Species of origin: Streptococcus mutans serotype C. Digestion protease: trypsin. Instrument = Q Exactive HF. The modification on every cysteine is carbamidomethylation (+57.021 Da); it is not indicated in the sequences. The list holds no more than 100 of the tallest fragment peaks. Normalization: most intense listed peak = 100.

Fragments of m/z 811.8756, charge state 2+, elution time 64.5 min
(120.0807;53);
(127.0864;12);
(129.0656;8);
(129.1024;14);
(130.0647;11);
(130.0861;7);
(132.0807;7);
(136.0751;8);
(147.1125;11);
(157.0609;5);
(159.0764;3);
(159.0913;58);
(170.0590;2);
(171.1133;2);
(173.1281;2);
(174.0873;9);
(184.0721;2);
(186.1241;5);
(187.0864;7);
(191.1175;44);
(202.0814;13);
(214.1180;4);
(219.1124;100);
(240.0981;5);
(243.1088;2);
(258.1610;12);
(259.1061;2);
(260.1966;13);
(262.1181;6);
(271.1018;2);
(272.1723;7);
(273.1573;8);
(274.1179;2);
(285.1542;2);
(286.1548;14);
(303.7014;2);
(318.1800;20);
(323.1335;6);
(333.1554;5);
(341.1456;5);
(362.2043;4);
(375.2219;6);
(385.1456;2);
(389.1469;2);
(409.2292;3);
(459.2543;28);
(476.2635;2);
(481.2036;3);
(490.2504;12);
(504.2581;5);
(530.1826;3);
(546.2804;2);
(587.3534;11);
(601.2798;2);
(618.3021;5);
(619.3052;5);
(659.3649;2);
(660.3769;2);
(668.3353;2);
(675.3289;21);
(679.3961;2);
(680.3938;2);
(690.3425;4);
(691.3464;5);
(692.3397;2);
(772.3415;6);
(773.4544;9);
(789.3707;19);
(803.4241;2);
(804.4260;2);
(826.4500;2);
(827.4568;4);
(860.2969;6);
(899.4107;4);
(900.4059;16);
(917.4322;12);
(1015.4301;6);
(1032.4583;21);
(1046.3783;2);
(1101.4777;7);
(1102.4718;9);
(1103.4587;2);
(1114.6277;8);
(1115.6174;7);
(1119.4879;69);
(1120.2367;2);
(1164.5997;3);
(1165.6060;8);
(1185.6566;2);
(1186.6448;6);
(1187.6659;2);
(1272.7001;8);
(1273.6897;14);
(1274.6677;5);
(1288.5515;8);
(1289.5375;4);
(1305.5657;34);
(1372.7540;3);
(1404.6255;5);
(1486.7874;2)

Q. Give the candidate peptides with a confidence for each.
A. FAVWSDQNGQDDLK (secure, 99%)

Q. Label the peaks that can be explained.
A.
147.1125: y1+
260.1966: y2+
375.2219: y3+
490.2504: y4+
618.3021: y5+
675.3289: y6+
789.3707: y7+
917.4322: y8+
1032.4583: y9+
1119.4879: y10+
1305.5657: y11+
1404.6255: y12+
219.1124: b2+
318.1800: b3+
504.2581: b4+
129.1024: y1-H2O+
130.0861: y1-NH3+
601.2798: y5-NH3+
772.3415: y7-NH3+
899.4107: y8-H2O+
900.4059: y8-NH3+
1015.4301: y9-NH3+
1101.4777: y10-H2O+
1102.4718: y10-NH3+
1288.5515: y11-NH3+
191.1175: a2+
476.2635: a4+
171.1133: int(AV)
243.1088: int(QN)
258.1610: int(VW-CO)
274.1179: int(WS)
286.1548: int(VW)
389.1469: int(WSD)
120.0807: Imm-F
159.0913: Imm-W

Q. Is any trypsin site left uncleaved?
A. No missed cleavages.